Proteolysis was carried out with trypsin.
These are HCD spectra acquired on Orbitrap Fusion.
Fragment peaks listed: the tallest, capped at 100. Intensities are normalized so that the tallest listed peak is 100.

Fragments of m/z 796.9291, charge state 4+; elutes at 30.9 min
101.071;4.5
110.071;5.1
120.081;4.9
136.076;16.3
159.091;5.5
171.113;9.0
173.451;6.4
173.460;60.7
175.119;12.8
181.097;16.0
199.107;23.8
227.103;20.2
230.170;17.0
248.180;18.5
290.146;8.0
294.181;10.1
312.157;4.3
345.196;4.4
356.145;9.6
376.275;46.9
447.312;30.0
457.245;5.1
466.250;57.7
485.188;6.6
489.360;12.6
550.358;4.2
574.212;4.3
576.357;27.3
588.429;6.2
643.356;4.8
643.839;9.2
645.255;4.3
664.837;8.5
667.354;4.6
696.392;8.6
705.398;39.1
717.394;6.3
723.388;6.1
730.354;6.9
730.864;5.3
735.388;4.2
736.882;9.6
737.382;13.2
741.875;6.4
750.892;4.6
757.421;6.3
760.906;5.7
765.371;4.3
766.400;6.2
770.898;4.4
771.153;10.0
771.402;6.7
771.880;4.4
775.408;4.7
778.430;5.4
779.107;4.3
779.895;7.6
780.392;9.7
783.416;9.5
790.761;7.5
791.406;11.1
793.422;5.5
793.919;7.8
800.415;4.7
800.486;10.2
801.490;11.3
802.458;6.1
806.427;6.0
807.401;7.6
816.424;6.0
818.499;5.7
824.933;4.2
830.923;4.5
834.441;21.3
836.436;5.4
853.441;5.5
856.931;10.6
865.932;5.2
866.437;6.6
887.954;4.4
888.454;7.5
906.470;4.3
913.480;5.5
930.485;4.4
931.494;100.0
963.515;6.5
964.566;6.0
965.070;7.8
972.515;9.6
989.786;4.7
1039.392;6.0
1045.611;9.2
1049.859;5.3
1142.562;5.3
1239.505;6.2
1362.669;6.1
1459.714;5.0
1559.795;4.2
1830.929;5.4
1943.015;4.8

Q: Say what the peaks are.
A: y1 (376.275) | y2 (447.312) | y3 (576.357) | y4 (705.398) | y5 (834.441) | y6 (931.494) | y6(2+) (466.250) | y16(2+) (972.515) | y20(3+) (906.470) | b2 (171.113) | b13(2+) (800.415) | b14(2+) (865.932) | b16 (1943.015) | y5-H2O (816.424) | y6-H2O (913.480) | y6-H2O(2+) (457.245) | b12-H2O(2+) (741.875) | b13-H2O(2+) (791.406) | b14-H2O(2+) (856.931) | internal-PVD (312.157) | internal-PEE (356.145) | internal-PEEE (485.188) | imm. W (159.091) | whole tag (230.170) | b14(2+) 13C (866.437)

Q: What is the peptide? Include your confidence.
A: VATPVDWK[TMT6plex]DGDSVMVLPTIPEEEAK[TMT6plex] [99%]

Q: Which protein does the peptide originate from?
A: Peroxiredoxin-6 (PRDX6, P30041), residues 175 to 199.